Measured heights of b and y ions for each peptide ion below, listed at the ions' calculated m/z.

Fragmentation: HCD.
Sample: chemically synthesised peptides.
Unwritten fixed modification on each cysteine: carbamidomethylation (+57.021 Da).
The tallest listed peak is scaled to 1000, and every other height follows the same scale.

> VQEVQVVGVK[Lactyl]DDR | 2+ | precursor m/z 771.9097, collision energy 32
'175.1190' '317' (y1+)
'228.1343' '543' (b2+)
'290.1459' '100' (y2+)
'357.1768' '1000' (b3+)
'405.1729' '39' (y3+)
'456.2453' '204' (b4+)
'544.2908' '13' (y9++)
'584.3038' '89' (b5+)
'605.2889' '47' (y4+)
'683.3723' '56' (b6+)
'704.3574' '116' (y5+)
'761.3788' '444' (y6+)
'782.4407' '4' (b7+)
'839.4622' '11' (b8+)
'860.4472' '348' (y7+)
'938.5306' '5' (b9+)
'959.5156' '327' (y8+)
'1087.5742' '340' (y9+)
'1186.6426' '170' (y10+)
'1315.6852' '123' (y11+)

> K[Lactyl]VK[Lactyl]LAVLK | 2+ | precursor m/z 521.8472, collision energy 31
'147.1128' '634' (y1+)
'260.1969' '470' (y2+)
'272.1969' '1000' (y5++)
'300.1918' '246' (b2+)
'307.1996' '4' (b4++)
'342.7182' '8' (b5++)
'359.2653' '118' (y3+)
'372.2549' '25' (y6++)
'392.2524' '25' (b6++)
'421.7891' '41' (y7++)
'430.3024' '131' (y4+)
'448.7944' '3' (b7++)
'500.3079' '193' (b3+)
'543.3865' '185' (y5+)
'613.3920' '63' (b4+)
'684.4291' '215' (b5+)
'743.5026' '839' (y6+)
'783.4974' '98' (b6+)
'842.5710' '214' (y7+)
'896.5815' '26' (b7+)

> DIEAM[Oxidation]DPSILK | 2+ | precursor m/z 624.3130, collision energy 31
'147.1128' '570' (y1+)
'229.1183' '808' (b2+)
'260.1969' '239' (y2+)
'358.1609' '237' (b3+)
'373.2809' '35' (y3+)
'410.2177' '84' (y7++)
'429.1980' '126' (b4+)
'460.3130' '44' (y4+)
'510.2575' '154' (y9++)
'557.3657' '1000' (y5+)
'576.2334' '19' (b5+)
'672.3926' '275' (y6+)
'691.2603' '11' (b6+)
'819.4280' '270' (y7+)
'890.4652' '387' (y8+)
'988.4292' '33' (b9+)
'1019.5078' '333' (y9+)

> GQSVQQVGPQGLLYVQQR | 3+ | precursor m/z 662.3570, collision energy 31
'175.1190' '471' (y1+)
'186.0873' '278' (b2+)
'273.1194' '146' (b3+)
'303.1775' '106' (y2+)
'347.1876' '32' (y5++)
'372.1878' '86' (b4+)
'403.7296' '24' (y6++)
'431.2361' '474' (y3+)
'488.7823' '11' (y8++)
'500.2463' '54' (b5+)
'530.3045' '474' (y4+)
'601.3380' '209' (y10++)
'628.3049' '65' (b6+)
'629.8488' '89' (y11++)
'693.3679' '1000' (y5+)
'743.4122' '12' (y13++)
'784.3948' '36' (b8+)
'806.4519' '749' (y6+)
'807.4415' '288' (y14++)
'881.4476' '31' (b9+)
'919.5359' '113' (y7+)
'976.5574' '481' (y8+)
'1009.5061' '8' (b10+)
'1066.5276' '86' (b11+)
'1104.6160' '45' (y9+)
'1179.6117' '69' (b12+)
'1201.6688' '104' (y10+)
'1258.6902' '91' (y11+)
'1292.6957' '44' (b13+)
'1357.7587' '16' (y12+)
'1485.8173' '3' (y13+)

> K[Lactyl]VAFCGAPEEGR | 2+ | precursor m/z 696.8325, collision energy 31
'175.1190' '293' (y1+)
'232.1404' '233' (y2+)
'300.1918' '862' (b2+)
'358.1721' '20' (y7++)
'361.1830' '179' (y3+)
'371.2289' '811' (b3+)
'490.2256' '76' (y4+)
'518.2973' '100' (b4+)
'587.2784' '1000' (y5+)
'658.3155' '146' (y6+)
'715.3369' '606' (y7+)
'735.3494' '45' (b6+)

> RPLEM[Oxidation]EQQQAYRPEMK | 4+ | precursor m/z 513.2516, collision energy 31
'147.1128' '217' (y1+)
'184.1263' '11' (b3++)
'254.1611' '128' (b2+)
'278.1533' '633' (y2+)
'322.1653' '659' (b5++)
'367.2452' '235' (b3+)
'386.6866' '51' (b6++)
'447.7287' '72' (y7++)
'496.2878' '706' (b4+)
'504.2487' '283' (y4+)
'518.9062' '13' (y12+++)
'575.7873' '58' (y9++)
'639.8166' '105' (y10++)
'643.3232' '1000' (b5+)
'660.3497' '44' (y5+)
'695.8246' '70' (b11++)
'704.3379' '173' (y11++)
'772.3658' '113' (b6+)
'823.4131' '79' (y6+)
'894.4502' '9' (y7+)
'900.4244' '52' (b7+)
'1150.5674' '18' (y9+)

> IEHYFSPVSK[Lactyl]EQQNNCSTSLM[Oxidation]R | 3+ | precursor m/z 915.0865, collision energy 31
'175.1190' '874' (y1+)
'243.1339' '98' (b2+)
'322.1544' '63' (y2+)
'380.1928' '384' (b3+)
'435.2384' '132' (y3+)
'522.2704' '356' (y4+)
'543.2562' '391' (b4+)
'613.7662' '91' (y10++)
'623.3181' '512' (y5+)
'630.8166' '109' (b10++)
'690.3246' '709' (b5+)
'710.3502' '244' (y6+)
'777.3566' '1000' (b6+)
'870.3808' '109' (y7+)
'935.4251' '133' (y15++)
'984.4237' '89' (y8+)
'1060.5098' '318' (b9+)
'1101.0017' '45' (y18++)
'1260.6259' '30' (b10+)
'1389.6685' '322' (b11+)
'1759.8286' '67' (b14+)

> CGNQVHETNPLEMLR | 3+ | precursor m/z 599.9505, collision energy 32
'175.1190' '878' (y1+)
'218.0594' '137' (b2+)
'288.2030' '114' (y2+)
'332.1023' '61' (b3+)
'348.6477' '90' (b6++)
'379.7151' '275' (y6++)
'413.1690' '109' (b7++)
'419.2435' '370' (y3+)
'460.1609' '31' (b4+)
'463.6929' '39' (b8++)
'520.7144' '251' (b9++)
'548.2861' '822' (y4+)
'559.2293' '63' (b5+)
'569.2407' '75' (b10++)
'620.3112' '62' (y10++)
'661.3702' '372' (y5+)
'669.8453' '26' (y11++)
'758.4229' '1000' (y6+)
'790.8961' '83' (y13++)
'812.3663' '11' (b14++)
'819.4069' '124' (y14++)
'825.3308' '43' (b7+)
'872.4658' '94' (y7+)
'926.3785' '73' (b8+)
'973.5135' '65' (y8+)
'1040.4214' '125' (b9+)
'1102.5562' '103' (y9+)
'1239.6150' '44' (y10+)
'1250.5582' '9' (b11+)
'1379.6008' '35' (b12+)

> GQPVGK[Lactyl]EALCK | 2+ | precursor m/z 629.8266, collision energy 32
'147.1128' '460' (y1+)
'186.0873' '1000' (b2+)
'310.6573' '2' (y5++)
'382.2085' '57' (b4+)
'410.7153' '57' (y6++)
'420.2275' '5' (y3+)
'439.2260' '14' (y7++)
'439.2299' '42' (b5+)
'639.3461' '31' (b6+)
'839.4258' '4' (b8+)
'877.4448' '116' (y7+)